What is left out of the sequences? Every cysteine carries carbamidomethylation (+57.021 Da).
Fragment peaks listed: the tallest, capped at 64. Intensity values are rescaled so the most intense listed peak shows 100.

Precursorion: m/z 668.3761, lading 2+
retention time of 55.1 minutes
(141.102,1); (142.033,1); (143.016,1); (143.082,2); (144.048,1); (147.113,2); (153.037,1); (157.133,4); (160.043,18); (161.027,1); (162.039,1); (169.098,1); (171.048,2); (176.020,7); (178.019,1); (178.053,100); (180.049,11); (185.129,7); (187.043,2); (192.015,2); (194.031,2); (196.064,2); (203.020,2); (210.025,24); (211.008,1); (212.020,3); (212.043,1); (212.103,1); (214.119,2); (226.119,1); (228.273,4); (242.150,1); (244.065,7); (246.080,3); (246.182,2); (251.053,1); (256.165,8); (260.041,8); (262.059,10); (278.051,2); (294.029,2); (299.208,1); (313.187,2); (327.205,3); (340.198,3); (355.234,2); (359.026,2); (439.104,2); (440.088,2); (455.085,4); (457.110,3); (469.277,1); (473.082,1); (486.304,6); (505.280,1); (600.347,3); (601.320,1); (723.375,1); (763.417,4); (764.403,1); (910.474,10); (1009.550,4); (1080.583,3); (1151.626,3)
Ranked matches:
1) LAAAVFYNPNKK, probability 99%
Mods: none
Theoretical neutral mass: 1334.7347 Da
Precursor mass error: +2.2 ppm
Share of listed intensity explained: 19%
Measured neutral mass: 1334.738 Da
Stretches of unproven order: L1-A2, P9-K11
Peak assignments: 147.113 = y1, 157.133 = a2, 185.129 = b2, 256.165 = b3, 299.208 = a4, 327.205 = b4, 469.277 = y4-NH3, 486.304 = y4, 505.280 = y8 2+, 600.347 = y5, 763.417 = y6, 910.474 = y7, 1009.550 = y8, 1080.583 = y9, 1151.626 = y10

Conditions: Material from Temnothorax nylanderi was analysed. Digest: trypsin. The spectra come from Q Exactive HF, and fragmentation was by HCD.